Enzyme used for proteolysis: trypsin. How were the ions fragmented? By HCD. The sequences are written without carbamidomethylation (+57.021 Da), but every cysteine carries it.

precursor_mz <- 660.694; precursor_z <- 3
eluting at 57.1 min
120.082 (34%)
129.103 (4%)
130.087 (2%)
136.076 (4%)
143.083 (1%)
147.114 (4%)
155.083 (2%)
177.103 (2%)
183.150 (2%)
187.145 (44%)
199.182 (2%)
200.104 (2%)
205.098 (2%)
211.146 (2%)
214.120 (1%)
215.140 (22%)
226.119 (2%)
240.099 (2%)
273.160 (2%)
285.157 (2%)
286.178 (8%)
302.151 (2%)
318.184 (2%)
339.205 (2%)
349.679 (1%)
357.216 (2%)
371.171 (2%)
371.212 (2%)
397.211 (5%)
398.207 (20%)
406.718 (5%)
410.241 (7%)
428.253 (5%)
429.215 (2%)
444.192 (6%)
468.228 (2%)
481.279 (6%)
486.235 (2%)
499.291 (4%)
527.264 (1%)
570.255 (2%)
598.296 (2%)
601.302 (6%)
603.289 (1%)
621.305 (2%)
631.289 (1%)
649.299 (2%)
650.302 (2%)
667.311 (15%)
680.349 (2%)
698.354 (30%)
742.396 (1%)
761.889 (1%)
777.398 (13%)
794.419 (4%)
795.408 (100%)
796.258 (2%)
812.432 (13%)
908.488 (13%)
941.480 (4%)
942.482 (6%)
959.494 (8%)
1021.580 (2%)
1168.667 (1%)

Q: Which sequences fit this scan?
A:
1. TLAAAAQQGFLLPPGFSYK 99%

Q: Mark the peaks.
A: [(120.082, "imm. F"), (129.103, "y1-H2O+"), (130.087, "y1-NH3+"), (136.076, "imm. Y"), (143.083, "internal AA"), (147.114, "y1+"), (155.083, "internal PG"), (177.103, "internal GF-CO"), (183.150, "internal LP-CO"), (187.145, "a2+"), (200.104, "internal AQ"), (205.098, "internal GF"), (211.146, "internal LP"), (214.120, "internal AAA"), (215.140, "b2+"), (285.157, "internal AAAA"), (286.178, "b3+"), (302.151, "internal PGF"), (318.184, "internal GFL"), (339.205, "b4-H2O+"), (349.679, "y6++"), (357.216, "b4+"), (397.211, "y3+"), (398.207, "y7++"), (410.241, "b5-H2O+"), (428.253, "b5+"), (481.279, "b6-H2O+"), (486.235, "internal PPGFS"), (499.291, "b6+"), (601.302, "y5+"), (649.299, "internal PPGFSY"), (680.349, "y6-H2O+"), (698.354, "y6+"), (777.398, "y7-H2O+"), (794.419, "b9-H2O+"), (795.408, "y7+"), (812.432, "b9+"), (908.488, "y8+"), (959.494, "b10+"), (1021.580, "y9+")]

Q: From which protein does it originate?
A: Transcription factor SOX-5 (SOX5, P35711), residues 289 to 307.

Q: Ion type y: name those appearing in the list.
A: y1, y3, y5, y6, y7, y8 and y9.

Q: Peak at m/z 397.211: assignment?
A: Peak at m/z 397.211, assigned y3+: the last 3 residues (SYK), charge 1+.